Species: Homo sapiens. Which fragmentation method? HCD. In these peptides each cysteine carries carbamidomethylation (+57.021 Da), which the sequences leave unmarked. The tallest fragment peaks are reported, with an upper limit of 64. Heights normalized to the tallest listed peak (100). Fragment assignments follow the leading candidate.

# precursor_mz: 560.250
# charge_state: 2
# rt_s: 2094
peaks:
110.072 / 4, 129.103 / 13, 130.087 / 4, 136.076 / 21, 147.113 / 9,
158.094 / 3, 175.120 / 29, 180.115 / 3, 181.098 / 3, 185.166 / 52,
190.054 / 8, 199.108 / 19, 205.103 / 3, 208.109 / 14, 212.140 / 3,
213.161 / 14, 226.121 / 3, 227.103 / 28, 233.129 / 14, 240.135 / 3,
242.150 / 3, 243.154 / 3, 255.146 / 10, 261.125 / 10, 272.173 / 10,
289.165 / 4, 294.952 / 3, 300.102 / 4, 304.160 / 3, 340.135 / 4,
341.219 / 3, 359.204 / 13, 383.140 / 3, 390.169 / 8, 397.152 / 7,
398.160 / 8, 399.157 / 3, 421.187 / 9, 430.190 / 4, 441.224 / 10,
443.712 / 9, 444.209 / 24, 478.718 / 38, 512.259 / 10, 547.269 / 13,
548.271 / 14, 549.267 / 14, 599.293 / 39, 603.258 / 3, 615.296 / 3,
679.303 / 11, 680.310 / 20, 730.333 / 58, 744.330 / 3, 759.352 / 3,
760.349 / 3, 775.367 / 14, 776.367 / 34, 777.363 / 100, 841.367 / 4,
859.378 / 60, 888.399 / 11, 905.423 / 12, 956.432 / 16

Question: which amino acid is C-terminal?
R = arginine.

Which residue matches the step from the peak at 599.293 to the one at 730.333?
Gap of 131.040 observed, consistent with residue mass 131.040 for methionine (M).

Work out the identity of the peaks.
175.120  y1 +R
304.160  y2 +E
441.224  y3 +H
512.259  y4 +A
599.293  y5 +S
730.333  y6 +M
859.378  y7 +E
430.190  y7^2
956.432  y8 +P
478.718  y8^2
261.125  b2 +YP
390.169  b3 +E
158.094  y1-17
841.367  y7-18
421.187  y7-18^2
233.129  a2
110.072  immonium H
136.076  immonium Y

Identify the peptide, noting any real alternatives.
* YPEMSAHER (prob. 0.99)

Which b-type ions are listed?
b2 and b3.

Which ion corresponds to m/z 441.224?
m/z 441.224: y3, the last 3 residues (HER), charge 1+.

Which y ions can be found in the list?
y1, y2, y3, y4, y5, y6, y7 and y8.